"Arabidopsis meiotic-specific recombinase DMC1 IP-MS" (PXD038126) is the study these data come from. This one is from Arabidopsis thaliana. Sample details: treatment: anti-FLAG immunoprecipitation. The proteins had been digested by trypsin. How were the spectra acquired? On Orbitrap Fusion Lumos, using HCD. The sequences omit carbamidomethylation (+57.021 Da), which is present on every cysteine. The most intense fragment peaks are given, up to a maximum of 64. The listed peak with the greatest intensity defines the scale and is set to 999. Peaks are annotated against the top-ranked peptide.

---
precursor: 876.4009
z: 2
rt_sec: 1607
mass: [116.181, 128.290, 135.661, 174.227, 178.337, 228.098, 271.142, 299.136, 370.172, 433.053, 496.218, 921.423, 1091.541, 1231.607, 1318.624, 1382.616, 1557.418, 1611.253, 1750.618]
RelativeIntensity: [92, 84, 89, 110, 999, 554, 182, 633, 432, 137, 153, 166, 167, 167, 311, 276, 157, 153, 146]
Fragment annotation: b2 at 228.098; a3 at 271.142; b3 at 299.136; b4 at 370.172; b6-H2O at 496.218; y7 at 921.423; y9 at 1091.541; y12-CH4SO at 1318.624; y12 at 1382.616
Best match: [+42.0106]-ANAASGM[+15.9949]AVEDECKLK
Confidence in the match: probable
Could also be: none close
Mods: acetylation on the N-terminus and oxidation on M7
Monoisotopic mass: 1750.7866 Da
Bonds covered: 5 of 15
Order not shown by the fragments: A1-N2, S5-M7, A8-V9, E10-K16